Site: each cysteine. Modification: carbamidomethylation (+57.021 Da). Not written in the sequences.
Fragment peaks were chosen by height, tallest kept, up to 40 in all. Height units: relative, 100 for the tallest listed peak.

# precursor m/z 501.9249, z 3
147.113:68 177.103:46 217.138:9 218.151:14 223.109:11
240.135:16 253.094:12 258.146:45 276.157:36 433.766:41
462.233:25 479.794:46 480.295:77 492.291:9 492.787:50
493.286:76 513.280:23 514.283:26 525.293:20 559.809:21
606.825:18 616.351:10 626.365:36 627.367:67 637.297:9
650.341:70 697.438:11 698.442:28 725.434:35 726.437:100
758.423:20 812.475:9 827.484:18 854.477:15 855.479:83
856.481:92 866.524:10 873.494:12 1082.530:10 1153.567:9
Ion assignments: 147.113: y1 | 177.103: a2 | 218.151: y2 | 525.293: y9²⁺ | 606.825: y10²⁺ | 650.341: y11²⁺
Hits:
- GFSYLNERGYVAK | 0.90
Modifications: none
Formula: C69H102N18O20
Calculated mass: 1502.7518 Da
Precursor error: +0.7 ppm
Bond coverage: 5 of 12
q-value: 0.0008
Precursor neutral mass: 1502.753 Da
Order not fixed by the main ion series: G1-F2, L5-V11

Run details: The study's record names Homo sapiens and Mus musculus. Sample conditions: genotype: JMJD5 wild type. Proteins were cut into peptides with trypsin. Precursors were fragmented using HCD; instrument: Orbitrap Fusion Lumos.